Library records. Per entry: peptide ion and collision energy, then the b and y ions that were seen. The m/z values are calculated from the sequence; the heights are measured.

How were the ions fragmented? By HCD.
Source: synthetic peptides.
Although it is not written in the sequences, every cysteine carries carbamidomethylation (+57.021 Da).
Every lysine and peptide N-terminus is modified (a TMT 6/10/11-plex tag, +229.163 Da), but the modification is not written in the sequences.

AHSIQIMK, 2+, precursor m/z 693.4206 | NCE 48
Peak: 301.207 / 100 b1; Peak: 376.276 / 46 y1; Peak: 438.266 / 55 b2; Peak: 507.316 / 38 y2; Peak: 525.298 / 62 b3
Peak: 620.400 / 22 y3; Peak: 638.382 / 16 b4; Peak: 748.459 / 12 y4; Peak: 766.441 / 26 b5; Peak: 861.543 / 4 y5
Peak: 879.525 / 4 b6; Peak: 948.575 / 4 y6

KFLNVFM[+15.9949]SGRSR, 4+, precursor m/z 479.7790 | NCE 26
Peak: 475.274 / 67 y4; Peak: 481.315 / 67 b4^2; Peak: 530.850 / 100 b5^2; Peak: 604.384 / 33 b6^2

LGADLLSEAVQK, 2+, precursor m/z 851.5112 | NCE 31
Peak: 343.254 / 34 b1; Peak: 376.276 / 43 y1; Peak: 400.276 / 8 b2; Peak: 471.313 / 15 b3; Peak: 504.334 / 38 y2
Peak: 586.340 / 100 b4; Peak: 603.403 / 20 y3; Peak: 674.440 / 32 y4; Peak: 699.424 / 27 b5; Peak: 803.482 / 12 y5
Peak: 812.508 / 41 b6; Peak: 890.514 / 47 y6; Peak: 899.540 / 16 b7; Peak: 1003.599 / 24 y7; Peak: 1028.583 / 20 b8
Peak: 1099.620 / 26 b9; Peak: 1116.683 / 57 y8; Peak: 1198.688 / 30 b10; Peak: 1231.710 / 16 y9; Peak: 1326.747 / 20 b11
Peak: 1359.768 / 37 y11

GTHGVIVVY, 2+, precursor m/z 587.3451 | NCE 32
Peak: 182.081 / 3 y1; Peak: 281.150 / 5 y2; Peak: 291.664 / 41 b4^2; Peak: 341.198 / 100 b5^2; Peak: 388.239 / 1 b2
Peak: 397.740 / 85 b6^2; Peak: 447.274 / 17 b7^2; Peak: 496.808 / 1 b8^2; Peak: 525.298 / 4 b3; Peak: 582.320 / 11 b4
Peak: 681.388 / 25 b5; Peak: 794.472 / 13 b6; Peak: 893.541 / 7 b7

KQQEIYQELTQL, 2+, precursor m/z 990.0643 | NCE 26
Peak: 260.160 / 10 y2; Peak: 361.208 / 11 y3; Peak: 474.292 / 3 y4; Peak: 587.428 / 4 b1; Peak: 603.335 / 2 y5
Peak: 624.871 / 10 b6^2; Peak: 688.901 / 26 b7^2; Peak: 715.487 / 2 b2; Peak: 731.393 / 5 y6; Peak: 753.422 / 87 b8^2
Peak: 809.964 / 100 b9^2; Peak: 843.545 / 2 b3; Peak: 860.488 / 86 b10^2; Peak: 894.457 / 3 y7; Peak: 924.517 / 60 b11^2
Peak: 972.588 / 11 b4; Peak: 1085.672 / 12 b5; Peak: 1248.735 / 8 b6; Peak: 1376.794 / 6 b7; Peak: 1505.836 / 6 b8
Peak: 1618.921 / 5 b9; Peak: 1719.968 / 3 b10

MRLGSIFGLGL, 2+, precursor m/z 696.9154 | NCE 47
Peak: 132.102 / 93 y1; Peak: 189.123 / 91 y2; Peak: 302.207 / 6 y3; Peak: 359.229 / 3 y4; Peak: 361.211 / 47 b1
Peak: 387.728 / 100 b5^2; Peak: 444.270 / 37 b6^2; Peak: 517.312 / 35 b2; Peak: 517.805 / 34 b7^2; Peak: 546.315 / 40 b8^2
Peak: 602.857 / 3 b9^2; Peak: 630.396 / 6 b3; Peak: 631.368 / 3 b10^2; Peak: 687.417 / 12 b4; Peak: 774.449 / 41 b5
Peak: 887.533 / 19 b6; Peak: 1032.620 / 1 y10; Peak: 1034.602 / 16 b7; Peak: 1091.623 / 24 b8

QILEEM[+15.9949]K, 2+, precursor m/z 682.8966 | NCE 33
Peak: 358.229 / 100 b1; Peak: 376.276 / 25 y1; Peak: 471.313 / 58 b2; Peak: 523.311 / 15 y2; Peak: 584.397 / 35 b3
Peak: 652.354 / 13 y3; Peak: 713.440 / 29 b4; Peak: 781.396 / 11 y4; Peak: 842.482 / 21 b5; Peak: 894.480 / 12 y5
Peak: 989.518 / 3 b6; Peak: 1007.564 / 12 y6

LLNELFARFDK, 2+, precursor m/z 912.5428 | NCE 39
Peak: 343.254 / 67 b1; Peak: 376.276 / 100 y1; Peak: 456.338 / 29 b2; Peak: 491.303 / 7 y2; Peak: 563.335 / 16 y7^2
Peak: 570.381 / 18 b3; Peak: 593.861 / 8 b8^2; Peak: 627.856 / 3 y8^2; Peak: 638.371 / 14 y3; Peak: 684.877 / 3 y9^2
Peak: 699.424 / 34 b4; Peak: 724.909 / 47 b10^2; Peak: 741.419 / 4 y10^2; Peak: 794.472 / 4 y4; Peak: 812.508 / 18 b5
Peak: 865.509 / 7 y5; Peak: 959.576 / 15 b6; Peak: 1012.578 / 8 y6; Peak: 1030.613 / 8 b7; Peak: 1125.662 / 12 y7
Peak: 1186.715 / 4 b8; Peak: 1368.747 / 10 y9; Peak: 1448.810 / 24 b10; Peak: 1481.831 / 12 y10

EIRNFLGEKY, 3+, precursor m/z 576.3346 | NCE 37
Peak: 182.081 / 1 y1; Peak: 314.703 / 10 b3^2; Peak: 359.213 / 12 b1; Peak: 363.205 / 6 y4^2; Peak: 371.724 / 6 b4^2
Peak: 445.258 / 4 b5^2; Peak: 472.297 / 7 b2; Peak: 501.800 / 4 b6^2; Peak: 530.311 / 2 b7^2; Peak: 539.339 / 19 y2
Peak: 594.832 / 13 b8^2; Peak: 668.382 / 8 y3; Peak: 684.896 / 26 y9^2; Peak: 725.403 / 100 y4; Peak: 742.441 / 1 b4
Peak: 838.487 / 18 y5; Peak: 889.509 / 2 b5; Peak: 985.556 / 10 y6; Peak: 1002.593 / 2 b6; Peak: 1059.615 / 2 b7
Peak: 1099.599 / 5 y7; Peak: 1188.657 / 5 b8

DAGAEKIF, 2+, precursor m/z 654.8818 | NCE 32
Peak: 166.086 / 3 y1; Peak: 345.197 / 38 b1; Peak: 416.234 / 18 b2; Peak: 473.256 / 10 b3; Peak: 515.800 / 75 b6^2
Peak: 544.293 / 15 b4; Peak: 572.342 / 100 b7^2; Peak: 636.428 / 30 y3; Peak: 673.335 / 34 b5; Peak: 765.471 / 13 y4
Peak: 836.508 / 9 y5; Peak: 893.529 / 25 y6; Peak: 964.567 / 44 y7

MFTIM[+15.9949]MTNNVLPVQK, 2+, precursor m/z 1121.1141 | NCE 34
Peak: 361.211 / 17 b1; Peak: 376.276 / 23 y1; Peak: 504.334 / 21 y2; Peak: 508.279 / 14 b2; Peak: 603.403 / 3 y3
Peak: 609.327 / 25 b3; Peak: 700.456 / 100 y4; Peak: 722.411 / 25 b4; Peak: 813.540 / 27 y5; Peak: 869.446 / 1 b5
Peak: 912.608 / 5 y6; Peak: 1000.487 / 5 b6; Peak: 1026.651 / 4 y7; Peak: 1101.534 / 2 b7; Peak: 1140.694 / 5 y8
Peak: 1215.577 / 2 b8; Peak: 1241.741 / 3 y9; Peak: 1329.620 / 3 b9; Peak: 1428.689 / 3 b10; Peak: 1541.773 / 3 b11

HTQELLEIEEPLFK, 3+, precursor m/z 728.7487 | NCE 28
Peak: 298.671 / 1 b3^2; Peak: 318.718 / 2 y3^2; Peak: 363.193 / 14 b4^2; Peak: 367.244 / 39 y4^2; Peak: 376.276 / 19 y1
Peak: 419.735 / 38 b5^2; Peak: 431.765 / 2 y5^2; Peak: 468.277 / 1 b2; Peak: 476.277 / 23 b6^2; Peak: 523.344 / 30 y2
Peak: 540.798 / 100 b7^2; Peak: 596.335 / 2 b3; Peak: 597.340 / 16 b8^2; Peak: 636.428 / 8 y3; Peak: 661.861 / 18 b9^2
Peak: 725.378 / 5 b4; Peak: 726.383 / 11 b10^2; Peak: 733.481 / 71 y4; Peak: 774.909 / 2 b11^2; Peak: 838.462 / 8 b5
Peak: 862.524 / 9 y5; Peak: 951.546 / 8 b6; Peak: 991.566 / 8 y6; Peak: 1080.589 / 12 b7; Peak: 1104.650 / 2 y7
Peak: 1193.673 / 4 b8; Peak: 1233.693 / 1 y8; Peak: 1322.715 / 2 b9; Peak: 1451.758 / 4 b10

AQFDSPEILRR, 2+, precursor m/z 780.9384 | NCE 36
Peak: 175.119 / 70 y1; Peak: 301.207 / 24 b1; Peak: 331.220 / 2 y2; Peak: 429.266 / 22 b2; Peak: 435.761 / 4 y7^2
Peak: 444.304 / 2 y3; Peak: 557.388 / 6 y4; Peak: 576.334 / 9 b3; Peak: 630.838 / 3 y10^2; Peak: 691.361 / 100 b4
Peak: 693.883 / 20 b10^2; Peak: 778.393 / 25 b5; Peak: 783.484 / 6 y6; Peak: 870.516 / 46 y7; Peak: 875.446 / 2 b6
Peak: 985.543 / 3 y8; Peak: 1004.489 / 38 b7; Peak: 1117.573 / 17 b8; Peak: 1132.611 / 4 y9; Peak: 1230.657 / 14 b9
Peak: 1260.670 / 3 y10; Peak: 1386.758 / 27 b10

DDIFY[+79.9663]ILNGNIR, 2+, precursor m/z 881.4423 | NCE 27
Peak: 175.119 / 35 y1; Peak: 288.203 / 16 y2; Peak: 345.197 / 45 b1; Peak: 402.246 / 11 y3; Peak: 459.267 / 95 y4
Peak: 460.224 / 100 b2; Peak: 573.308 / 50 b3; Peak: 686.394 / 9 y6; Peak: 720.377 / 18 b4; Peak: 963.406 / 17 b5
Peak: 1076.490 / 20 b6; Peak: 1189.574 / 37 y9; Peak: 1302.661 / 20 y10; Peak: 1417.688 / 8 y11